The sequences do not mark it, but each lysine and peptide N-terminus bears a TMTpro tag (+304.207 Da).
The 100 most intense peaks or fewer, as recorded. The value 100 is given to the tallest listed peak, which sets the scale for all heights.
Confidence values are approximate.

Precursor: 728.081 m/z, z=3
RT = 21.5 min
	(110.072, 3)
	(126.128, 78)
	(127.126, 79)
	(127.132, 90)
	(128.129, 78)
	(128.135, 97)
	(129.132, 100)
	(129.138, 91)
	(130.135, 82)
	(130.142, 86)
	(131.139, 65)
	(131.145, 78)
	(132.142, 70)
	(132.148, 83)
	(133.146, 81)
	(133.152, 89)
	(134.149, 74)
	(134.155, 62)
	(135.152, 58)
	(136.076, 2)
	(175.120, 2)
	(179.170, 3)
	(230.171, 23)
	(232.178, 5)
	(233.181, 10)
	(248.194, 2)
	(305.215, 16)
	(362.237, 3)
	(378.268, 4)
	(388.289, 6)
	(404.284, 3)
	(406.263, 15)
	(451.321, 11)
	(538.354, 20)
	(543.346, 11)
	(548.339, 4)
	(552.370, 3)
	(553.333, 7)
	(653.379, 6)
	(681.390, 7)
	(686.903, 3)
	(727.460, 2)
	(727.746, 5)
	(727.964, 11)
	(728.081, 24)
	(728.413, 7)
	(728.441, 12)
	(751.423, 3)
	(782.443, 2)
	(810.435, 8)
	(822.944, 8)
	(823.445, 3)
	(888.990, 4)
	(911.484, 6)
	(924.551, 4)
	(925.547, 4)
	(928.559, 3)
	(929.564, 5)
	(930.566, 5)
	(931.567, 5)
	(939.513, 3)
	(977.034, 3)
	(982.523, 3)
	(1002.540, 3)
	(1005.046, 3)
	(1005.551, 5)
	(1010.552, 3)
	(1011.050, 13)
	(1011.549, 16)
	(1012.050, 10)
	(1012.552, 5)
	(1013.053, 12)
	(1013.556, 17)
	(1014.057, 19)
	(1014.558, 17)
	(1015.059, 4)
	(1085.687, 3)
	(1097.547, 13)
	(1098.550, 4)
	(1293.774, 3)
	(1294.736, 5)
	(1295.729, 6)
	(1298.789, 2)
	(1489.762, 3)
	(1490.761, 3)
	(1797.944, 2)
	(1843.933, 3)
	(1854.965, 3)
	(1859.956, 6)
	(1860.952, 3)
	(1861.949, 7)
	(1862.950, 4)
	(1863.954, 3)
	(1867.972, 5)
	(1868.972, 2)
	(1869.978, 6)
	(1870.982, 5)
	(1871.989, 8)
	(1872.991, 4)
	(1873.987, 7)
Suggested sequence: TFQETADKDSK
Probability: 99%
Formula: C77[13C]21H159N17[15N]6O31 | Calculated monoisotopic mass: 2181.2099 Da | Bond coverage: 10 of 10 | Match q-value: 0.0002 | Precursor neutral mass: 2181.221 Da
Assigned peaks:
reporter	129.13
reporter	128.14
reporter	129.14
reporter	127.13
reporter	133.15
reporter	130.14
reporter	132.15
reporter	130.14
reporter	133.15
reporter	127.13
reporter	128.13
reporter	131.15
reporter	126.13
reporter	134.15
reporter	132.14
reporter	131.14
reporter	134.16
reporter	135.15
parent^3+	728.08
y2	538.35
whole tag	305.22
b1	406.26
b7	1097.55
y4^2+	543.35
y1	451.32
b4	810.44
b9^2+	822.94
parent^3+ 13C	728.41
b2	553.33
b3	681.39
y3	653.38
b5	911.48
y10^2+	888.99
b7 13C	1098.55
a1	378.27
b6	982.52
b9^2+ 13C	823.45
y7^2+	686.90
y4	1085.69
y8^2+	751.42
a4	782.44

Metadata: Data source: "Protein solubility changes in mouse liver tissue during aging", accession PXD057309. The origin of the sample is Mus musculus. Recorded for this sample: run type: fraction series; material: liver; fraction: 40. The peptides come from proteins digested with trypsin. Measured on Orbitrap Exploris 480 (HCD).